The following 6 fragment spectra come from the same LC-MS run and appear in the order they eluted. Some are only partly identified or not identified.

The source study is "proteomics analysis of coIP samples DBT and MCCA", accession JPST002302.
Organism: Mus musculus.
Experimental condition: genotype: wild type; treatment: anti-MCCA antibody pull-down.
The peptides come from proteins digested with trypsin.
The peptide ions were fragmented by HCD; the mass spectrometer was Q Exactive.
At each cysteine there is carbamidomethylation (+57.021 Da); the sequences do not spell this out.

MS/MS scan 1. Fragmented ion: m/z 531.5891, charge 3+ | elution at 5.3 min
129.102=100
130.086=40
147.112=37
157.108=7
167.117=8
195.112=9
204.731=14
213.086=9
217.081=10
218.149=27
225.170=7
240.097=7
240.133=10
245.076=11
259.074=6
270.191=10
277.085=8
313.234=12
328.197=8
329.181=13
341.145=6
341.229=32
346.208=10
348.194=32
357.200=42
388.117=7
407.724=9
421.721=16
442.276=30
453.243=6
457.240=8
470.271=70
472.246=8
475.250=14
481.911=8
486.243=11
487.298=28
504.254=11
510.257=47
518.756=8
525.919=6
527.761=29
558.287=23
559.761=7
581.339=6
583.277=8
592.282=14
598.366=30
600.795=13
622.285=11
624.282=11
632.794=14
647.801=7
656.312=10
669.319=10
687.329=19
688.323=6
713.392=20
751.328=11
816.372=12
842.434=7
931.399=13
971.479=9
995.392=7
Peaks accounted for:
| m/z | ion |
|---|---|
| 147.112 | y_1 |
| 218.149 | y_2 |
| 346.208 | y_3 |
| 475.250 | y_4 |
| 622.285 | y_5 |
| 751.328 | y_6 |
| 995.392 | y_8 |
| 470.271 | b_4 |
| 598.366 | b_5 |
| 713.392 | b_6 |
| 357.200 | b_6^2 |
| 842.434 | b_7 |
| 421.721 | b_7^2 |
| 971.479 | b_8 |
| 486.243 | b_8^2 |
| 559.761 | b_9^2 |
| 624.282 | b_10^2 |
| 688.323 | b_11^2 |
| 130.086 | y_1-NH3 |
| 329.181 | y_3-NH3 |
| 457.240 | y_4-H2O |
| 453.243 | b_4-NH3 |
| 581.339 | b_5-NH3 |
| 348.194 | b_6-H2O^2 |
| 129.102 | a_1 |
| 510.257 | p-CH4SO^3 |
| 525.919 | p-NH3^3 |
Best match: [+27.9949]-KLAEKDEEM[+15.9949]EQAK
Reliability: 60%
Other candidates: KLAEK[+27.9949]DEEM[+15.9949]EQAK - 25%; something unlisted - 15%

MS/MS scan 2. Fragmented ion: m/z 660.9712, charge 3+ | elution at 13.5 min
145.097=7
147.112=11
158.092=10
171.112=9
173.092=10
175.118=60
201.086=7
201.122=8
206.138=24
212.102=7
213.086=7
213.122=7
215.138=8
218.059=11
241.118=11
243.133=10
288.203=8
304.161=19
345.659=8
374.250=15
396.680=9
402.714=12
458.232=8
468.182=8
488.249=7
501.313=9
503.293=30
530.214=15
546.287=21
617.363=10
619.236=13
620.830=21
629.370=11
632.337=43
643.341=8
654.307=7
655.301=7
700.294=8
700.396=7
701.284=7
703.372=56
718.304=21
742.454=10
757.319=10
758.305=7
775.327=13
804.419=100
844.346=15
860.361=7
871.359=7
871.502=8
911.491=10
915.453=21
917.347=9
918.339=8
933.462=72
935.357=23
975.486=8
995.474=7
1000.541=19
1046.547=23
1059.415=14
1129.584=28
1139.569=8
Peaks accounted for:
| m/z | ion |
|---|---|
| 175.118 | y_1 |
| 374.250 | y_3 |
| 503.293 | y_4 |
| 632.337 | y_5 |
| 703.372 | y_6 |
| 804.419 | y_7 |
| 402.714 | y_7^2 |
| 933.462 | y_8 |
| 1046.547 | y_9 |
| 171.112 | b_1 |
| 619.236 | b_5 |
| 718.304 | b_6 |
| 775.327 | b_7 |
| 935.357 | b_8 |
| 468.182 | b_8^2 |
| 158.092 | y_1-NH3 |
| 915.453 | y_8-H2O |
| 458.232 | y_8-H2O^2 |
| 654.307 | b_6-CH4SO |
| 700.294 | b_6-H2O |
| 701.284 | b_6-NH3 |
| 757.319 | b_7-H2O |
| 758.305 | b_7-NH3 |
| 871.359 | b_8-CH4SO |
| 917.347 | b_8-H2O |
| 918.339 | b_8-NH3 |
| 145.097 | int TA-CO |
| 173.092 | int TA |
| 201.086 | int AE |
| 215.138 | int LE-CO |
| 218.059 | int GC |
| 243.133 | int LE |
Best match: [+42.0106]-KM[+15.9949]EDGVGCLETAEEAKR
Reliability: 90%
Monoisotopic mass: 1979.8928 Da
Mass error: -0.5 ppm
Matched intensity: 64%
Cleavages seen: 12 of 16

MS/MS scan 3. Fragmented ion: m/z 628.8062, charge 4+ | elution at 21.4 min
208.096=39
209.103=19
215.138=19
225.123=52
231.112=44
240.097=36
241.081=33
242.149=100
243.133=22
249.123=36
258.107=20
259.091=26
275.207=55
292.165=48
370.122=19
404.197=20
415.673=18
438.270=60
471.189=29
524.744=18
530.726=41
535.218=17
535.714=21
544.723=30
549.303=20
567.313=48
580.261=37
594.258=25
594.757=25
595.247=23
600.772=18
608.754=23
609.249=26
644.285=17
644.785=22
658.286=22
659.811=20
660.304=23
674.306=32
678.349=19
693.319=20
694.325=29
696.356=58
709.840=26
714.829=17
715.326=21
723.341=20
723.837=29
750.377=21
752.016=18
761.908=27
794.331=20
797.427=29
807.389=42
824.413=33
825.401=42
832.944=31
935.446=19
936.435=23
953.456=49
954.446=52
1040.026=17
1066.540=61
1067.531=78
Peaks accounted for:
| m/z | ion |
|---|---|
| 275.207 | y_2 |
| 438.270 | y_3 |
| 567.313 | y_4 |
| 696.356 | y_5 |
| 824.413 | y_6 |
| 953.456 | y_7 |
| 1066.540 | y_8 |
| 242.149 | b_2 |
| 600.772 | b_9^2 |
| 674.306 | b_10^2 |
| 723.837 | b_11^2 |
| 549.303 | y_4-H2O |
| 678.349 | y_5-H2O |
| 807.389 | y_6-NH3 |
| 404.197 | y_6-NH3^2 |
| 935.446 | y_7-H2O |
| 936.435 | y_7-NH3 |
| 225.123 | b_2-NH3 |
| 714.829 | b_11-H2O^2 |
| 715.326 | b_11-NH3^2 |
Best match: LQQFFN[+0.9840]HHM[+15.9949]FVLEQEEYKK
Reliability: 35%
Other candidates: LQQ[+0.9840]FFNHHM[+15.9949]FVLEQEEYKK - 30%; LQQFFNHHM[+15.9949]FVLEQEEYKK with an M+1 precursor - 25%

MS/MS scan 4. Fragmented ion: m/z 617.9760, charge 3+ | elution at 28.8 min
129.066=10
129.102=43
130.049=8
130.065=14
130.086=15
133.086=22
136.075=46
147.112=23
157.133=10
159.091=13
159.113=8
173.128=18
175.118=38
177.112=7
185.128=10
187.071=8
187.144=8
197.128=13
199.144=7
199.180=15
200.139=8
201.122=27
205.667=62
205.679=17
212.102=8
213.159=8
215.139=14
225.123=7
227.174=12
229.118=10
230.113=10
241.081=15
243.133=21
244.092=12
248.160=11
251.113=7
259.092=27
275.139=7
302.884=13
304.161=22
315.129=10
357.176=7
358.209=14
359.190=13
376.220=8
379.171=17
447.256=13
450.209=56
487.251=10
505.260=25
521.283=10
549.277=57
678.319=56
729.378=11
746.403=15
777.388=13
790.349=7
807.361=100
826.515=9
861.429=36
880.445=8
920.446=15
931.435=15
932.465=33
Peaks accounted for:
| m/z | ion |
|---|---|
| 147.112 | y_1 |
| 248.160 | y_2 |
| 376.220 | y_3 |
| 505.260 | y_4 |
| 746.403 | y_6 |
| 861.429 | y_7 |
| 932.465 | y_8 |
| 251.113 | b_2 |
| 379.171 | b_3 |
| 450.209 | b_4 |
| 549.277 | b_5 |
| 275.139 | b_5^2 |
| 678.319 | b_6 |
| 807.361 | b_7 |
| 920.446 | b_8 |
| 129.102 | y_1-H2O |
| 130.086 | y_1-NH3 |
| 358.209 | y_3-H2O |
| 359.190 | y_3-NH3 |
| 487.251 | y_4-H2O |
| 729.378 | y_6-NH3 |
| 521.283 | a_5 |
| 157.133 | int LA-CO |
| 185.128 | int LA |
| 187.071 | int AD |
| 201.122 | int VE-CO |
| 212.102 | int QT-H2O |
| 215.139 | int EL-CO |
| 225.123 | int EL-H2O |
| 229.118 | int VE |
| 230.113 | int QT |
| 241.081 | int EE-H2O |
| 243.133 | int EL |
| 244.092 | int DQ |
| 259.092 | int EE |
| 315.129 | int ADQ |
| 357.176 | int DQL |
Best match: [+26.0157]-HSQAVEELADQLEQTK
Reliability: 85%
Other candidates: something unlisted - 15%
Monoisotopic mass: 1850.9010 Da
Mass error: +2.8 ppm
Matched intensity: 64%
Cleavages seen: 13 of 15

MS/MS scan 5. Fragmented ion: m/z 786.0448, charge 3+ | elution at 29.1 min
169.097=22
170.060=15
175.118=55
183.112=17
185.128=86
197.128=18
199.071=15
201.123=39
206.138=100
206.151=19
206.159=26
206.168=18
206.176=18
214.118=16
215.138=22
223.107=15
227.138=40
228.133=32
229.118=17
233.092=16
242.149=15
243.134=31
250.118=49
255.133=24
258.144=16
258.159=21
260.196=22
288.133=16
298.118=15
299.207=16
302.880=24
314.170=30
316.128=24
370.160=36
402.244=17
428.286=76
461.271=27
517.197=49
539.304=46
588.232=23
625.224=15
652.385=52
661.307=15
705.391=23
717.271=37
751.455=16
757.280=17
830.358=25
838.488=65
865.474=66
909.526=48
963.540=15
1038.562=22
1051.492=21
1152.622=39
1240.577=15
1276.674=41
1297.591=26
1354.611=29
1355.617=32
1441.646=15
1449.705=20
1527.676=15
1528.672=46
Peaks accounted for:
| m/z | ion |
|---|---|
| 175.118 | y_1 |
| 402.244 | y_3 |
| 539.304 | y_4 |
| 652.385 | y_5 |
| 751.455 | y_6 |
| 838.488 | y_7 |
| 909.526 | y_8 |
| 1038.562 | y_9 |
| 1152.622 | y_10 |
| 1051.492 | y_18^2 |
| 255.133 | b_2 |
| 370.160 | b_3 |
| 517.197 | b_4 |
| 588.232 | b_5 |
| 717.271 | b_6 |
| 830.358 | b_7 |
| 227.138 | a_2 |
| 258.144 | int ASV |
| 314.170 | int AEL |
Best match: [+26.0157]-VEDM[+15.9949]AELTCLNEASVLHNLR
Reliability: 90%
Monoisotopic mass: 2355.1199 Da
Mass error: -3.1 ppm
Matched intensity: 35%
Cleavages seen: 15 of 19

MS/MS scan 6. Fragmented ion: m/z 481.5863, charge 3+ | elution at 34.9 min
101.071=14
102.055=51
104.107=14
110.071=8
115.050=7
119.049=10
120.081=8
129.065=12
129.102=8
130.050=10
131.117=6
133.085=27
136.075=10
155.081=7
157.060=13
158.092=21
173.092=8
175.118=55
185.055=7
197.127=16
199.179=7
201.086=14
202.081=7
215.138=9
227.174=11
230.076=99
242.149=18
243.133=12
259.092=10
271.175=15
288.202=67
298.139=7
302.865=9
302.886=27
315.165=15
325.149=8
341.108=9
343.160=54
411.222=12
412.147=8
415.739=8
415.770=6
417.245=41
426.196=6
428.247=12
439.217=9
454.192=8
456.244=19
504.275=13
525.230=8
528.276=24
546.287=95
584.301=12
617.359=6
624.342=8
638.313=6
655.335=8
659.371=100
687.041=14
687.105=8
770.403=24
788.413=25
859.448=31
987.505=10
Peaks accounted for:
| m/z | ion |
|---|---|
| 175.118 | y_1 |
| 288.202 | y_2 |
| 417.245 | y_3 |
| 546.287 | y_4 |
| 659.371 | y_5 |
| 788.413 | y_6 |
| 859.448 | y_7 |
| 987.505 | y_8 |
| 230.076 | b_2 |
| 343.160 | b_3 |
| 456.244 | b_4 |
| 584.301 | b_5 |
| 655.335 | b_6 |
| 158.092 | y_1-NH3 |
| 271.175 | y_2-NH3 |
| 528.276 | y_4-H2O |
| 770.403 | y_6-H2O |
| 325.149 | b_3-H2O |
| 439.217 | b_4-NH3 |
| 638.313 | b_6-NH3 |
| 202.081 | a_2 |
| 315.165 | a_3 |
| 428.247 | a_4 |
| 173.092 | int AE-CO |
| 199.179 | int LL-CO |
| 201.086 | int AE |
| 215.138 | int EL-CO |
| 227.174 | int LL |
| 242.149 | int LQ |
| 243.133 | int EL |
| 259.092 | int EE |
| 101.071 | immonium Q |
| 102.055 | immonium E |
Best match: NN[+0.9840]LLQAELEELR
Reliability: 80%
Other candidates: N[+0.9840]NLLQAELEELR - 20%